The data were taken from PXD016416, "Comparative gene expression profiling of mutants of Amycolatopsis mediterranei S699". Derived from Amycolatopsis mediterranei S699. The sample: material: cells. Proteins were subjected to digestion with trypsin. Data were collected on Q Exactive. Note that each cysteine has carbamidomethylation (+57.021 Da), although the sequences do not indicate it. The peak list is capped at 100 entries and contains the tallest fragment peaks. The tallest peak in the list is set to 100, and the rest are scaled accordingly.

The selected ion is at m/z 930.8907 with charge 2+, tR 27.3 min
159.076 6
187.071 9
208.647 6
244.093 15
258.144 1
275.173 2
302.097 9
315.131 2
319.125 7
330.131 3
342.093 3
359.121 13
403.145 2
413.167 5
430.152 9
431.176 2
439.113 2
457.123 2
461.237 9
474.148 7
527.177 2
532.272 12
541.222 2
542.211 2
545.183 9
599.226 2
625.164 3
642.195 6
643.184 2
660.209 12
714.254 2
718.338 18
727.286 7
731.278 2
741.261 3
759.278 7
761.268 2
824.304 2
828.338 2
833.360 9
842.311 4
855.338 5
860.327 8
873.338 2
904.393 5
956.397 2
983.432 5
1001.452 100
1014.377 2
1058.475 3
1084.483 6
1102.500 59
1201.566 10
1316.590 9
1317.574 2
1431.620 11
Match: DADQDDVTPADGEAGEQK
Probability: 0.99
Precursor mass error: +0.6 ppm; Backbone bonds with an ion: 13 of 17; Protein: SpoIIIJ-associated protein (RAM_48010, A0A9R0PGQ1); Protein positions: 9-26; Neutral mass: 1859.767 Da; Peptide ends: one end was not made by the enzyme; Residues whose order the peaks leave open: D1-A2, G12-E13, G15-E16, Q17-K18
Explained peaks: [(275.173, "y_2 +QK"), (461.237, "y_4 +GE"), (532.272, "y_5 +A"), (718.338, "y_7 +GE"), (833.360, "y_8 +D"), (904.393, "y_9 +A"), (1001.452, "y_10 +P"), (1102.500, "y_11 +T"), (1201.566, "y_12 +V"), (1316.590, "y_13 +D"), (1431.620, "y_14 +D"), (187.071, "b_2 +DA"), (302.097, "b_3 +D"), (430.152, "b_4 +Q"), (545.183, "b_5 +D"), (660.209, "b_6 +D"), (759.278, "b_7 +V"), (860.327, "b_8 +T"), (258.144, "y_2-NH3"), (983.432, "y_10-H2O"), (1084.483, "y_11-H2O"), (527.177, "b_5-H2O"), (642.195, "b_6-H2O"), (643.184, "b_6-NH3"), (741.261, "b_7-H2O"), (842.311, "b_8-H2O"), (159.076, "a_2"), (731.278, "a_7"), (244.093, "int. DQ"), (315.131, "int. ADQ"), (330.131, "int. DDV"), (359.121, "int. DQD"), (431.176, "int. DDVT"), (474.148, "int. DQDD"), (541.222, "int. PADGEA")]